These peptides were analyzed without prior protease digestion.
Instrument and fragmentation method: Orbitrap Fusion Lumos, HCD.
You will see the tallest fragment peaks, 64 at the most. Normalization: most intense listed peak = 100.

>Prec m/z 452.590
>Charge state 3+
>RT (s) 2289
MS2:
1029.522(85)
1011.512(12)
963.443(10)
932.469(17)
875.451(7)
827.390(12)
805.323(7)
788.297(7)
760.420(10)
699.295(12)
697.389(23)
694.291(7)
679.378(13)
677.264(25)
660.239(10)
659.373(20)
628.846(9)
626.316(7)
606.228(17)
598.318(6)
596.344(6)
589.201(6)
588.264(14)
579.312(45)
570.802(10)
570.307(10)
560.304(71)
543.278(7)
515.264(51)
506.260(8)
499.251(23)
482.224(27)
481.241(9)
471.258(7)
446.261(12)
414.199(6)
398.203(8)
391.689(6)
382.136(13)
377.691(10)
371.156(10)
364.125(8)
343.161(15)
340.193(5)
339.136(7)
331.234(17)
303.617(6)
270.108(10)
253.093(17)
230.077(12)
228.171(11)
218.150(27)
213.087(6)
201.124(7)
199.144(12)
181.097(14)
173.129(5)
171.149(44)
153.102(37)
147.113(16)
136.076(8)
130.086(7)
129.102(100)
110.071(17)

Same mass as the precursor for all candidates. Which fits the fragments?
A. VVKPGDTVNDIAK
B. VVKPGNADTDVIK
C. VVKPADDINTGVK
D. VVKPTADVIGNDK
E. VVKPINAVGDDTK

A, i.e. VVKPGDTVNDIAK.

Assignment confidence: confident, 99%
Ions assigned: y1 (147.11), y2 (218.15), y3 (331.23), y4 (446.26), y5 (560.30), y6 (659.37), y7 (760.42), y8 (875.45), y9 (932.47), y10 (1029.52), y10++ (515.26), y11++ (579.31), y12++ (628.85), b2 (199.14), b6 (596.34), b7 (697.39), y1-H2O (129.10), y1-NH3 (130.09), y2-NH3 (201.12), y5-NH3 (543.28), y10-H2O (1011.51), y10-H2O++ (506.26), y11-H2O++ (570.31), y11-NH3++ (570.80), b7-H2O (679.38), b7-H2O++ (340.19), a2 (171.15), int(VK) (228.17), int(ND) (230.08), int(PGD) (270.11), int(NDI) (343.16), int(PGDT) (371.16), int(KPGD) (398.20), int(NDIA) (414.20)